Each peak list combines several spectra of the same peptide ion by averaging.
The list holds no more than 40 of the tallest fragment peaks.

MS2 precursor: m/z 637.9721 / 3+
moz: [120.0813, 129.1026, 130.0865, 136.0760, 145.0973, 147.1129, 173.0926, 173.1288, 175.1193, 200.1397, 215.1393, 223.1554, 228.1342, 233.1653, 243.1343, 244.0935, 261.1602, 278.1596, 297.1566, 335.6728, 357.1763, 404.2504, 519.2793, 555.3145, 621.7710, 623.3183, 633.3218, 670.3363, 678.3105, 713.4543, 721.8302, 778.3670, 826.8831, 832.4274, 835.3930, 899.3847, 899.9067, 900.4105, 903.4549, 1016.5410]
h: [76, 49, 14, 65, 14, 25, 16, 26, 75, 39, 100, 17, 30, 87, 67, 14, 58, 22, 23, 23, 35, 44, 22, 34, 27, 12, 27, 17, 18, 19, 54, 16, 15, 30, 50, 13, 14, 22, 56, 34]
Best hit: LENLSIYYMDDSHRR
Chance of being right: 0.99
Modified residues: none; Calculated mass: 1910.8945 Da; Matched intensity: 54%; Backbone bonds with an ion: 9 of 14; Residues whose order the peaks leave open: Y7-D10, S12-R14
Annotated peaks: 136.0760 [Imm-Y], 175.1193 [y1], 200.1397 [int(NL-CO)], 215.1393 [a2], 228.1342 [int(NL)], 243.1343 [b2], 244.0935 [int(EN)], 278.1596 [y4²⁺], 335.6728 [y5²⁺], 357.1763 [b3], 555.3145 [y4], 621.7710 [y9²⁺], 670.3363 [y5], 678.3105 [y10²⁺], 721.8302 [y11²⁺], 778.3670 [y12²⁺], 826.8831 [y13-NH3²⁺], 835.3930 [y13²⁺], 899.3847 [y7-NH3], 899.9067 [y14²⁺], 900.4105 [y14²⁺ 13C]

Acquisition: Taxon: Escherichia coli. The data were collected using HCD fragmentation.